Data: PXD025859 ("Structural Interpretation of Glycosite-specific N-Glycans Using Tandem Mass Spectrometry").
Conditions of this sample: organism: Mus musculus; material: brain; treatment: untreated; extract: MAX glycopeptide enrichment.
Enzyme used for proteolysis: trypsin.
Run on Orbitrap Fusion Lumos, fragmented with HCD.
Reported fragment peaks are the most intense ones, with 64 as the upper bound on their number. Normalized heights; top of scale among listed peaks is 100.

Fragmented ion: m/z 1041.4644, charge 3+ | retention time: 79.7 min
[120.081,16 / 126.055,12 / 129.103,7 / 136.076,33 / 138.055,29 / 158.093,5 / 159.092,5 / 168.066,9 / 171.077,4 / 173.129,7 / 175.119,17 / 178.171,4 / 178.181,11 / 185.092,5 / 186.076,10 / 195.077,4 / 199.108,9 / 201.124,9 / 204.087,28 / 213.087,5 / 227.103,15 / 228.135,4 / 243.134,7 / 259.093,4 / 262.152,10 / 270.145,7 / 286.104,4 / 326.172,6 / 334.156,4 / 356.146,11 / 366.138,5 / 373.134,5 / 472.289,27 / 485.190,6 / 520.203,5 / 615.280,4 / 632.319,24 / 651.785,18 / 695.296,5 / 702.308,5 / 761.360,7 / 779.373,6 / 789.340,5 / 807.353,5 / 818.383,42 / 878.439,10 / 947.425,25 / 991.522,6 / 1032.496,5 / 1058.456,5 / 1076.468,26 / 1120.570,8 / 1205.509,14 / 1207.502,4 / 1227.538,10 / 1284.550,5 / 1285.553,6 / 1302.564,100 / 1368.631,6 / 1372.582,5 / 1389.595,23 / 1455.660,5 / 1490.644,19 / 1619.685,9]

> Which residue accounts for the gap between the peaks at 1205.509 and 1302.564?
The difference is 97.055, which corresponds to proline (P), residue mass 97.053.

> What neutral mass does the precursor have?
3121.371 Da, from (m/z − 1.00728) × 3.

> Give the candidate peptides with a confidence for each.
ISSESFSSLSSDYLETSPEEEGEC[+57.0215]PLSR [firm, 99%]

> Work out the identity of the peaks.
{"120.081": "imm(F)", "136.076": "imm(Y)", "158.093": "y1-NH3", "173.129": "a2", "175.119": "y1", "185.092": "SP internal", "199.108": "PE-CO internal", "201.124": "b2", "227.103": "PE internal", "228.135": "y4-NH3++", "243.134": "LE internal", "259.093": "EE internal", "262.152": "y2", "270.145": "b3-H2O", "356.146": "PEE internal", "472.289": "y4", "485.190": "PEEE internal", "632.319": "y5", "651.785": "y11++", "695.296": "y12++", "761.360": "y6", "807.353": "b8-H2O", "818.383": "y7", "947.425": "y8", "1058.456": "y9-H2O", "1076.468": "y9", "1205.509": "y10", "1227.538": "b12", "1284.550": "y11-H2O", "1285.553": "y11-H2O iso1", "1302.564": "y11", "1372.582": "b13-H2O", "1389.595": "y12", "1490.644": "y13", "1619.685": "y14"}

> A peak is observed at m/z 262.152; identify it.
mz=262.152; ion=y2; description=the last 2 residues (SR), charge 1+